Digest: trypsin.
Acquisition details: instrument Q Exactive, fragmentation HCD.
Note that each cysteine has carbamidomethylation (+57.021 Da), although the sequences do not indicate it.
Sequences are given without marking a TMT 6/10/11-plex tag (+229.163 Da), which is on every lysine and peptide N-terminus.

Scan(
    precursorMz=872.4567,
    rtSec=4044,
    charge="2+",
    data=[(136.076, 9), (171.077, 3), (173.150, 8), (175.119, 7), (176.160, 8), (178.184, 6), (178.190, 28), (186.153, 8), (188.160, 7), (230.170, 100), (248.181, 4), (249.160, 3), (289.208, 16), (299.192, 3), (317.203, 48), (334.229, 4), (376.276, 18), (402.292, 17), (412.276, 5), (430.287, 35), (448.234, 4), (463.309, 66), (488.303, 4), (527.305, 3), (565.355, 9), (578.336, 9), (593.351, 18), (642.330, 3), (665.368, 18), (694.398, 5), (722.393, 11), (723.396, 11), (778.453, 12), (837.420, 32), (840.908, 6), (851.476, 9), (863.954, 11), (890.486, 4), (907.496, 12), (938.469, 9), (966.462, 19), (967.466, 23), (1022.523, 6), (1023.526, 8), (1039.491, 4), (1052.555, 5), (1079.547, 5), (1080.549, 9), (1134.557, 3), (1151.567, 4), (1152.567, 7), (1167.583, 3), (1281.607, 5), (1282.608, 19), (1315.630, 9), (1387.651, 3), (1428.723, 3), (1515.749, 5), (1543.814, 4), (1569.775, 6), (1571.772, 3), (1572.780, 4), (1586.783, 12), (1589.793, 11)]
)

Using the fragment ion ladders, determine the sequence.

From precursor m/z 872.4567 and charge 2+, the neutral mass comes to 1742.899 Da.

Beginning at water plus a proton (19.018), read the y ions from the C-terminus:
y1 376.276: +357.258 = K(+229.16)
y2 463.309: +87.033 = S
y3 578.336: +115.027 = D
y4 665.368: +87.032 = S
y5 778.453: +113.085 = L/I
y6 907.496: +129.043 = E
y7 1022.523: +115.027 = D
y8 1151.567: +129.044 = E
MH+ minus the last y ion: 592.34 = a gap (residues unknown)

The b series is read from the N-terminus and starts from a proton (1.007):
b1 317.203: +316.196 = S with the terminal +229.16
b2 430.287: +113.084 = L/I
b3 593.351: +163.064 = Y
b4 722.393: +129.042 = E
b5 837.420: +115.027 = D
b6 966.462: +129.042 = E
b7 1079.547: +113.085 = L/I
b9 1281.607: +202.060 = perhaps A + M, or D + S (order unknown)
Last b ion to MH+ minus water: 444.29 = perhaps K(+229.16) + S (order unknown)

matched_peptide = SLYEDEISDSK; calculated_mass = 1742.898 Da. The mass differences alone cannot distinguish L from I.

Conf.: 0.99
Peaks accounted for:
376.28 → y1
463.31 → y2
578.34 → y3
665.37 → y4
778.45 → y5
907.50 → y6
1022.52 → y7
1151.57 → y8
317.20 → b1
430.29 → b2
593.35 → b3
722.39 → b4
837.42 → b5
966.46 → b6
1079.55 → b7
1281.61 → b9
412.28 → b2-18
289.21 → a1
402.29 → a2
565.36 → a3
694.40 → a4
938.47 → a6
136.08 → imm(Y)
230.17 → tag ion
967.47 → b6 isotope